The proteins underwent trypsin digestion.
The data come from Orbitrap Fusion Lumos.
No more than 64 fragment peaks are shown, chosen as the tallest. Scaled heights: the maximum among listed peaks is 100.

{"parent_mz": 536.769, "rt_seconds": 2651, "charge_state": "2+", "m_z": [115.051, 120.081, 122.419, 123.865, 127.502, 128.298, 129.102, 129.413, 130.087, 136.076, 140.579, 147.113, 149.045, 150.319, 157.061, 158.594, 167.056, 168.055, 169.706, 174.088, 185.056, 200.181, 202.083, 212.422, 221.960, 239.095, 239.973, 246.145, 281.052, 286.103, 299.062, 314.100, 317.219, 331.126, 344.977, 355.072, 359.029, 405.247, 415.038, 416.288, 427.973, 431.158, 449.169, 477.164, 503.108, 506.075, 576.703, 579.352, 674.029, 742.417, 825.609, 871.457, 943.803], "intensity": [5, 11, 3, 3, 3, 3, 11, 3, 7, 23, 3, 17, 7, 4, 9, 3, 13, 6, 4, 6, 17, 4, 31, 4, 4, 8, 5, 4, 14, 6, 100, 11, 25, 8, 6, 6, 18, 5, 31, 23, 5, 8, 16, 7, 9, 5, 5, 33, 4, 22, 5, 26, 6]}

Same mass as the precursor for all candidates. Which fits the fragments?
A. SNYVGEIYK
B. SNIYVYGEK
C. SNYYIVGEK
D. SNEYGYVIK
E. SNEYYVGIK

The answer is E. Ion matches (b and y): 3 for A, 3 for B, 3 for C, 6 for D and 8 for E.

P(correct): 99%
Ion assignments: 129.102 y1-H2O+ | 130.087 y1-NH3+ | 136.076 immonium Y | 147.113 y1+ | 174.088 a2+ | 185.056 b2-NH3+ | 202.083 b2+ | 314.100 b3-NH3+ | 317.219 y3+ | 331.126 b3+ | 416.288 y4+ | 477.164 b4-NH3+ | 579.352 y5+ | 742.417 y6+ | 871.457 y7+